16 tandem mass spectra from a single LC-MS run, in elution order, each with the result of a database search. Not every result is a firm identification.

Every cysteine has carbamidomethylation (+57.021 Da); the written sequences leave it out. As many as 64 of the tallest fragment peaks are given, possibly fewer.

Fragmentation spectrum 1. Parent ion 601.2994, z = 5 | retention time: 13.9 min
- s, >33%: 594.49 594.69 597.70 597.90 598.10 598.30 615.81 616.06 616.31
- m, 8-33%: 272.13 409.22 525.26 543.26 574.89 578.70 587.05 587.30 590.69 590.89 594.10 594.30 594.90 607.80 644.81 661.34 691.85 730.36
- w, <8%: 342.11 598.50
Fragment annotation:
661.34: y5
409.22: y6(2+)
607.80: y10(2+)
691.85: y12(2+)
730.36: y19(3+)
272.13: b2
543.26: b4
525.26: b4-H2O
597.70: p-H2O(5+)
597.90: p-NH3(5+)
598.10: p-NH3(5+) iso1
598.30: p-NH3(5+) iso2
598.50: p-NH3(5+) iso3
Best hit: DRRDDRPSTTTYRPAPQGDRPFNQR
How sure: 90%
Monoisotopic mass: 3001.4615 Da | Neutral mass: 3001.461 Da

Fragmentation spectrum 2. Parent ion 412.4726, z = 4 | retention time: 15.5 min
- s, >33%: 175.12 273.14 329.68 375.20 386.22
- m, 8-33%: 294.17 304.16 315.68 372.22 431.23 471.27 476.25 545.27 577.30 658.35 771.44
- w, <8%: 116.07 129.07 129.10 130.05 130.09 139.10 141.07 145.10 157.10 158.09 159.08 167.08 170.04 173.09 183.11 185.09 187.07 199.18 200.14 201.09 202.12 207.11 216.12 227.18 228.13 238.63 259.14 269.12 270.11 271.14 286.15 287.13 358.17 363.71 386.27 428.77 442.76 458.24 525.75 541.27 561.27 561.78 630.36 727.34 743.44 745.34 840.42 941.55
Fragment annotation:
175.12: y1
304.16: y2
375.20: y3
476.25: y4
238.63: y4(2+)
577.30: y5
294.17: b2
431.23: b3
216.12: b3(2+)
545.27: b4
273.14: b4(2+)
658.35: b5
329.68: b5(2+)
771.44: b6
386.22: b6(2+)
442.76: b7(2+)
471.27: b8(2+)
158.09: y1-NH3
286.15: y2-H2O
287.13: y2-NH3
358.17: y3-NH3
458.24: y4-H2O
745.34: y7-H2O
207.11: b3-H2O(2+)
630.36: a5
743.44: a6
145.10: int TA-CO
159.08: int GE-CO
173.09: int TA
187.07: int GE
199.18: int LL-CO
200.14: int NL-CO
201.09: int AE
227.18: int LL
228.13: int NL
Best hit: RHHNLLIGETTAER
How sure: 99%
Monoisotopic mass: 1645.8649 Da | Neutral mass: 1645.861 Da

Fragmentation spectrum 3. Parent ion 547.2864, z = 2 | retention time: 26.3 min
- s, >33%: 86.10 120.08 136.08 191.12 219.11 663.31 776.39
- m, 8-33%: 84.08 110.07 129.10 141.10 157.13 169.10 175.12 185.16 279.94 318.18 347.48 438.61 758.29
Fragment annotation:
175.12: y1
663.31: y7
776.39: y8
219.11: b2
318.18: b3
191.12: a2
86.10: Imm-L/I
120.08: Imm-F
Best hit: AFVIASGDASR
How sure: 90%
Monoisotopic mass: 1092.5564 Da | Neutral mass: 1092.558 Da

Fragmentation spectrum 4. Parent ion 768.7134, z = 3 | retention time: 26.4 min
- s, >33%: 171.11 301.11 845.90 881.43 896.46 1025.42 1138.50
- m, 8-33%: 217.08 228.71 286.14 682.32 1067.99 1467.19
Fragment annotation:
896.46: y7
682.32: y12(2+)
845.90: y15(2+)
881.43: y16(2+)
171.11: b2
286.14: b3
217.08: int DT
Best hit: GIDTGVADVIGSDHAPHTREEK
How sure: 90%
Monoisotopic mass: 2303.1142 Da | Neutral mass: 2303.118 Da

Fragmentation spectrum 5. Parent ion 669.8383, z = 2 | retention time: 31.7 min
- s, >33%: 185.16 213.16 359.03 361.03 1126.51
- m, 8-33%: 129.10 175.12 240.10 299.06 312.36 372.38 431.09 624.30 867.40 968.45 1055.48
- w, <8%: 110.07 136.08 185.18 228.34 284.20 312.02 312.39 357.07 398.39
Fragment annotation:
624.30: y6
867.40: y8
968.45: y9
1055.48: y10
1126.51: y11
213.16: b2
284.20: b3
129.10: y1-H2O
185.16: a2
136.08: Imm-Y
Best hit: VLASTGWGGYAEK
How sure: 90%
Monoisotopic mass: 1337.6616 Da | Neutral mass: 1337.662 Da

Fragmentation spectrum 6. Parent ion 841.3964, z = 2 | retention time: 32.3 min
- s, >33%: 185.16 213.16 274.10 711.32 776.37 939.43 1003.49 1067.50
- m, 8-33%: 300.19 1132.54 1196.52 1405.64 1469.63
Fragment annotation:
711.32: y7
939.43: y9
1067.50: y11
1196.52: y12
1469.63: y15
213.16: b2
300.19: b3
776.37: y8-CH4SO
1003.49: y11-CH4SO
1132.54: y12-CH4SO
1405.64: y15-CH4SO
185.16: a2
274.10: int SDA
Best hit: LVSDAEGAVEGAGGM[+15.9949]FR
How sure: 90%
Monoisotopic mass: 1680.7777 Da | Neutral mass: 1680.778 Da

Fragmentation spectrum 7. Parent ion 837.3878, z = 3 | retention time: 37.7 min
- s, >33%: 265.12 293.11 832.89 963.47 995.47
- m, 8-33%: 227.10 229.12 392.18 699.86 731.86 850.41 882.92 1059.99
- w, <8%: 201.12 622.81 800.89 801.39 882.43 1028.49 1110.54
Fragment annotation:
850.41: y7
622.81: y11(2+)
731.86: y13(2+)
832.89: y15(2+)
995.47: y18(2+)
1059.99: y19(2+)
293.11: b2
392.18: b3
699.86: y13-CH4SO(2+)
800.89: y15-CH4SO(2+)
963.47: y18-CH4SO(2+)
265.12: a2
201.12: int EV-CO
227.10: int EP
229.12: int EV
801.39: y15-CH4SO(2+) iso1
Best hit: YEVEPEVSDFAPAEPSRPM[+15.9949]STR
How sure: 90%
Monoisotopic mass: 2509.1431 Da | Neutral mass: 2509.142 Da

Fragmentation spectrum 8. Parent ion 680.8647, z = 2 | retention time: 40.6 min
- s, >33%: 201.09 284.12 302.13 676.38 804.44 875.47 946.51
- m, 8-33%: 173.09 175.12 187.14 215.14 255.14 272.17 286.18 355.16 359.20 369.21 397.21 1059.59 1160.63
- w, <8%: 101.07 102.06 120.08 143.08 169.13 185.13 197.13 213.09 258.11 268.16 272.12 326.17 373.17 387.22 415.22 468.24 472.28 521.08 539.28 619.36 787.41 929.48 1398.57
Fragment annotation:
175.12: y1
272.17: y2
359.20: y3
472.28: y4
619.36: y5
676.38: y6
804.44: y7
875.47: y8
946.51: y9
1059.59: y10
1160.63: y11
201.09: b2
302.13: b3
415.22: b4
255.14: y2-NH3
787.41: y7-NH3
929.48: y9-NH3
284.12: b3-H2O
397.21: b4-H2O
468.24: b5-H2O
539.28: b6-H2O
173.09: a2
387.22: a4
143.08: int AA
185.13: int IA
187.14: int TI-CO
197.13: int TI-H2O
215.14: int TI
268.16: int TIA-H2O
286.18: int TIA
101.07: Imm-Q
102.06: Imm-E
120.08: Imm-F
Best hit: AETIAAQGFLSPR
How sure: 99%
Monoisotopic mass: 1359.7147 Da | Neutral mass: 1359.715 Da

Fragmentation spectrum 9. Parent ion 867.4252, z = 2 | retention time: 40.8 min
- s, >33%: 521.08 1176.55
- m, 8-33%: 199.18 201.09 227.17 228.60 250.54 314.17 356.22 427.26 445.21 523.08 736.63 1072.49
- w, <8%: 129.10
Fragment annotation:
1176.55: y12
227.17: b2
356.22: b3
427.26: b4
129.10: y1-H2O
199.18: a2
314.17: int LEA
445.21: int LEAM
Best hit: ILEAMPDGTGVAM[+15.9949]IDGK
How sure: 90%
Monoisotopic mass: 1732.8376 Da | Neutral mass: 1732.836 Da

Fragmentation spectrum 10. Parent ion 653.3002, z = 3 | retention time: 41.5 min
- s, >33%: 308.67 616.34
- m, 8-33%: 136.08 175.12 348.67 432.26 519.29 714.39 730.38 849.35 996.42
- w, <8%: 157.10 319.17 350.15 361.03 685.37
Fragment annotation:
175.12: y1
319.17: y3
432.26: y4
519.29: y5
616.34: y6
308.67: y6(2+)
730.38: y7
849.35: b8
996.42: b9
136.08: Imm-Y
Best hit: GAFSAHDYFMTNPSLSGR
How sure: 90%
Monoisotopic mass: 1956.8788 Da | Neutral mass: 1956.879 Da

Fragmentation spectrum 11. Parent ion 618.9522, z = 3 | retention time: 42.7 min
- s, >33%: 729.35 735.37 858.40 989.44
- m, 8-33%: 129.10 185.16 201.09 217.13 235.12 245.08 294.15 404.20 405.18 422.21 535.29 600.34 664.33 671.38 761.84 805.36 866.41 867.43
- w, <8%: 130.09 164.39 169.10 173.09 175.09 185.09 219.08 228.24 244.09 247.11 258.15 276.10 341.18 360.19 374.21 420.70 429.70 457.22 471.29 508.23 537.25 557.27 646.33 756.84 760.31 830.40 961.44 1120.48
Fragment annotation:
294.15: y2
422.21: y3
535.29: y4
664.33: y5
735.37: y6
866.41: y7
173.09: b2
729.35: b7
858.40: b8
429.70: b8(2+)
989.44: b9
1120.48: b10
129.10: y1-H2O
130.09: y1-NH3
404.20: y3-H2O
405.18: y3-NH3
471.29: y4-CH4SO
600.34: y5-CH4SO
646.33: y5-H2O
671.38: y6-CH4SO
420.70: b8-H2O(2+)
830.40: a8
961.44: a9
201.09: int AE
245.08: int DE
276.10: int QM[+15.9949]
Best hit: ATDRVADEMMAELQM[+15.9949]K
How sure: 99%
Monoisotopic mass: 1853.8322 Da | Neutral mass: 1853.835 Da

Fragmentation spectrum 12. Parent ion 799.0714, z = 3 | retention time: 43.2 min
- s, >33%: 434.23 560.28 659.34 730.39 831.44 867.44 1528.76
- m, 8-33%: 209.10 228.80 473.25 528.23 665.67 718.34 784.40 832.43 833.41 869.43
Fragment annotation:
473.25: y5
560.28: y6
659.34: y7
730.39: y8
867.44: y9
434.23: y9(2+)
718.34: b6
831.44: b7
1528.76: b14
833.41: b15(2+)
209.10: int HA
528.23: int PLSDD
Best hit: SRTPEFLPLSDDAVHAVSGPSGR
How sure: 90%
Monoisotopic mass: 2394.1928 Da | Neutral mass: 2394.192 Da

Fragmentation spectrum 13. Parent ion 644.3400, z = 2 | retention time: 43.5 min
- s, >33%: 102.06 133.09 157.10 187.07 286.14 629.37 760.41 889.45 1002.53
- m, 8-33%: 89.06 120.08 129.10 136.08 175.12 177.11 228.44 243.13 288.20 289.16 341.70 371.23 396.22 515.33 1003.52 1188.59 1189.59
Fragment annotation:
175.12: y1
289.16: y2
515.33: y4
629.37: y5
760.41: y6
889.45: y7
1002.53: y8
1188.59: y10
157.10: b2
286.14: b3
129.10: a2
187.07: int GE
243.13: int EL
102.06: Imm-E
1189.59: y10 iso1
Best hit: VGELEMNLINR
How sure: 99%
Monoisotopic mass: 1286.6653 Da | Neutral mass: 1286.665 Da

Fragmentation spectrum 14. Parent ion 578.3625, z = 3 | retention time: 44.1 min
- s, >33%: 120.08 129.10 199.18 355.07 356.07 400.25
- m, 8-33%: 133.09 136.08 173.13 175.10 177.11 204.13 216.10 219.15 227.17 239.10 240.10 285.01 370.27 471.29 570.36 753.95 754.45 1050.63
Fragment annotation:
204.13: y2
400.25: y4
471.29: y5
570.36: y6
753.95: y15(2+)
227.17: b2
1050.63: b10
129.10: y1-H2O
199.18: a2
Best hit: LLSQLKPNGVLVAPVGK
How sure: 90%
Monoisotopic mass: 1732.0611 Da | Neutral mass: 1732.066 Da

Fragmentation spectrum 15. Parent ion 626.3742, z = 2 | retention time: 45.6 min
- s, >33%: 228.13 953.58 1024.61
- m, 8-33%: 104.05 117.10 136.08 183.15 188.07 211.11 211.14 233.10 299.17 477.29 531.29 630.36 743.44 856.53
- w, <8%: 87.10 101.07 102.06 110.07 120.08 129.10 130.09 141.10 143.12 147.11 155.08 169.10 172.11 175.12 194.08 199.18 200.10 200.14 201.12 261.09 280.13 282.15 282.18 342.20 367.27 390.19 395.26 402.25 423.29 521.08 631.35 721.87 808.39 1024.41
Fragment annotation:
175.12: y1
402.25: y3
531.29: y4
630.36: y5
743.44: y6
856.53: y7
953.58: y8
477.29: y8(2+)
1024.61: y9
228.13: b2
299.17: b3
211.11: b2-NH3
282.15: b3-NH3
200.14: a2
141.10: int AP-CO
169.10: int AP
172.11: int QA-CO
183.15: int PL-CO
200.10: int QA
211.14: int PL
282.18: int APL
342.20: int IVE
395.26: int APLI
101.07: Imm-Q
102.06: Imm-E
Best hit: VQAPLIVEINR
How sure: 99%
Monoisotopic mass: 1250.7347 Da | Neutral mass: 1250.734 Da

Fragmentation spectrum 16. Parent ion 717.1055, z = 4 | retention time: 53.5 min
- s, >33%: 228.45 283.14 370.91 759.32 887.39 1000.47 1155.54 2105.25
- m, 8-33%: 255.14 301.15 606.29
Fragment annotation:
759.32: y6
887.39: y7
1000.47: y8
1155.54: y20(2+)
301.15: int GGSV
Best hit: AAGGSVIPVDSEHSAIFQVLQSECAHR
How sure: 60%
Neutral mass: 2864.393 Da

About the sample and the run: Sample organism: Caulobacter vibrioides. The digest was prepared with trypsin. Measured on Q Exactive Plus (HCD).